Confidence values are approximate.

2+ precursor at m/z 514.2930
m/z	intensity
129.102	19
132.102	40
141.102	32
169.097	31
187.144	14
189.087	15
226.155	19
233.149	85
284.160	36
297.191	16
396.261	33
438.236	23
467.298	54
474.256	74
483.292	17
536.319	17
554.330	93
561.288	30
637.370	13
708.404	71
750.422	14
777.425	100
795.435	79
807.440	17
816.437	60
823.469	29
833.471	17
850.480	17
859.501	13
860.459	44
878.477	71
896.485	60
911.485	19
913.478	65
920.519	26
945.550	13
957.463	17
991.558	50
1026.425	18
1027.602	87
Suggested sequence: APKVASPGSTI - very strong
PTMs: none
Chemical formula: C45H78N12O15
Share of listed intensity explained: 61%
Backbone bonds with an ion: 8 of 10
Protein: Cingulin (CGN, Q9P2M7)
Ion assignments:
132.102 y1
141.102 a2
169.097 b2
189.087 int ST
226.155 int PK
233.149 y2
297.191 b3
396.261 b4
467.298 b5
474.256 y5
483.292 int PKVAS
536.319 b6-H2O
554.330 b6
561.288 y6
708.404 b8
777.425 b9-H2O
795.435 b9
878.477 b10-H2O
896.485 b10

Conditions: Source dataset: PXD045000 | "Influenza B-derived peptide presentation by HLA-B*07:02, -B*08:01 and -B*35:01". Sample: Homo sapiens. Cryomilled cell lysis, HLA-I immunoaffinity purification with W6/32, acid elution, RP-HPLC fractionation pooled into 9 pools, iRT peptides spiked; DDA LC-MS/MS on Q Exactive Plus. Recorded for this sample: strain: C1R.B*07:02; material: B-lymphoblastoid cells; genotype: transfected with HLA-B*07:02; treatment: uninfected; extract: HLA class I peptides immunopurified with W6/32 antibody; fraction: pool 9. Prep note: protease digestion skipped.